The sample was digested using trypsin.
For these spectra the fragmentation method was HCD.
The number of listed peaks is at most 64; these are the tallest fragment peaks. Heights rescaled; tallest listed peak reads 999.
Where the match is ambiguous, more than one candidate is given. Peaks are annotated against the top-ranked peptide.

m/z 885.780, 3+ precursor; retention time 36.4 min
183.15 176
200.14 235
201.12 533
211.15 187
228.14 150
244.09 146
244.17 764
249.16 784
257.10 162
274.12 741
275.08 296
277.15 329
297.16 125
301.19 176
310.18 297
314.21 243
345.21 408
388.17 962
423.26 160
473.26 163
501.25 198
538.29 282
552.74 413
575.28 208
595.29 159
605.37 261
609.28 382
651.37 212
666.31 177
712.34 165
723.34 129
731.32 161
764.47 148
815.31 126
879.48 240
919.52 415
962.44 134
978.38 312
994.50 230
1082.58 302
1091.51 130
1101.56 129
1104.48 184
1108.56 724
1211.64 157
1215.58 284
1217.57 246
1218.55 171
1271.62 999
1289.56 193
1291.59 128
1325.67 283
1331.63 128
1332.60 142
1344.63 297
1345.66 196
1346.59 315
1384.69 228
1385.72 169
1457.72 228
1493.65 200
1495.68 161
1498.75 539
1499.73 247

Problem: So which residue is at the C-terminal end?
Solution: Lysine (K)

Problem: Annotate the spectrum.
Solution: 244.17 y_2 +PK, 345.21 y_3 +T, 605.37 y_5 +FL, 919.52 y_8 +SNI, 1082.58 y_9 +Y, 1211.64 y_10 +E, 1325.67 y_11 +N, 1271.62 y_21²⁺, 211.15 b_2 +IP, 575.28 b_5 +SYN, 1217.57 b_10, 609.28 b_10²⁺, 183.15 a_2, 712.34 internal-PSYNIH

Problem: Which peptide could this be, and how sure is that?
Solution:
- IPSYNIHYDNINEYSNIFLTPK, 0.99
Another precursor seems to contribute: IC(+57.02)NLYNDDLLDIYK, 2+, precursor 886.43. Ions: 274.12 b_2, 310.18 y_2, 388.17 b_3, 423.26 y_3, 501.25 b_4, 538.29 y_4, 651.37 y_5, 879.48 y_7, 1108.56 y_9, 1498.75 y_12